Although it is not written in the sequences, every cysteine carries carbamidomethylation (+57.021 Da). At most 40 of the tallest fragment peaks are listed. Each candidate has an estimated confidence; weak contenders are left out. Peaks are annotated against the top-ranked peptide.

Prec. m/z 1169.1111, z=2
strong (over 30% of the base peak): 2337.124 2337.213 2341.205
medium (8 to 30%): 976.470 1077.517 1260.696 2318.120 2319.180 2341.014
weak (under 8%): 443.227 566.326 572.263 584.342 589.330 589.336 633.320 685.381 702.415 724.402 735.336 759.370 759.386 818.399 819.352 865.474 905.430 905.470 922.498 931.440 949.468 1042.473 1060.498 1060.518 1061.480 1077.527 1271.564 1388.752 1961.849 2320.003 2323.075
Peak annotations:
589.330	y5
702.415	y6 +I
865.474	y7 +Y
922.498	y8 +G
1260.696	y11 +PQL
1388.752	y12 +Q
443.227	b4
572.263	b5 +E
735.336	b6 +Y
949.468	b8 +TL
1077.517	b9 +Q
685.381	y6-17
905.470	y8-17
819.352	b7-17
931.440	b8-18
1060.498	b9-17
2337.213	precursor
Proposed peptide: LNTNEYTLQPQLGYISLNQK, 90%
Calculated monoisotopic mass: 2336.2012 Da
Precursor error: +2.7 ppm
Bond coverage: 9 of 19
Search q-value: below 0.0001
Protein: Cell surface protein SprA (sprA, A0A3M7TB84)
Residues: 429-448
Organism: Chryseobacterium nematophagum
Observed mass: 2336.208 Da
Probably co-isolated: LSNQNLQDFTTVASGGATLDER, 2+, precursor 1169.08. Ions: y5 633.320, y8 818.399, y9 905.430, y10 976.470

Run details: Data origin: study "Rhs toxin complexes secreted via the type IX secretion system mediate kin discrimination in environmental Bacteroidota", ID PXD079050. Derived from Chryseobacterium nematophagum. Sample conditions: material: culture supernatant (secreted proteins); genotype: wild type; time: overnight culture; extract: TCA precipitation. The proteins underwent trypsin digestion. Instrument of acquisition: timsTOF HT.